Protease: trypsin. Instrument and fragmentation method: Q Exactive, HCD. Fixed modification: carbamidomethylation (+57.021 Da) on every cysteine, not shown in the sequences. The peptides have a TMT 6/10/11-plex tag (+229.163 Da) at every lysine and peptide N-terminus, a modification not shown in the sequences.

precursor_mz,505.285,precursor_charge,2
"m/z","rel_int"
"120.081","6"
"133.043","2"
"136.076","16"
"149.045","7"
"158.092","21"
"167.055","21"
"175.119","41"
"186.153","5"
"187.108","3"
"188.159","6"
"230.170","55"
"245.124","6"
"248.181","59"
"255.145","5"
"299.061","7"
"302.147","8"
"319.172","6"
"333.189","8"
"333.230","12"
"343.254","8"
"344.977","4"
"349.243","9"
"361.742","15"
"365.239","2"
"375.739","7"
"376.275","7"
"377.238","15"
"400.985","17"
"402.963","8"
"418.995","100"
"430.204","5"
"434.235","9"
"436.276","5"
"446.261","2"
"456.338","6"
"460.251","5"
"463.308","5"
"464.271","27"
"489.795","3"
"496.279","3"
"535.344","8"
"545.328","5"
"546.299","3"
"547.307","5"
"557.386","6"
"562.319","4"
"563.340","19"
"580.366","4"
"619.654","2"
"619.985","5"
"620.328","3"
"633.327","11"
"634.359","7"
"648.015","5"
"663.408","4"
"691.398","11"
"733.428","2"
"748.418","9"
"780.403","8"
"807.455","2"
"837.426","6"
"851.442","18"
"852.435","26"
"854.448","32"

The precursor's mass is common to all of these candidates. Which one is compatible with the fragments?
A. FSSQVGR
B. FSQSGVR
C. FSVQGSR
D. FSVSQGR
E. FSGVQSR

C fits best. Matching b and y ions: 5 for A, 5 for B, 9 for C, 6 for D and 6 for E.

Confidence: 0.99
Marked peaks: y1 = 175.119, y3 = 319.172, y5 = 546.299, y6 = 633.327, b1 = 377.238, b2 = 464.271, b3 = 563.340, b4 = 691.398, b5 = 748.418, y1-NH3 = 158.092, y2-NH3 = 245.124, y3-NH3 = 302.147, y4-NH3 = 430.204, b2-H2O = 446.261, b3-H2O = 545.328, a1 = 349.243, a2 = 436.276, a3 = 535.344, p-H2O++ = 496.279, immonium F = 120.081, whole tag = 230.170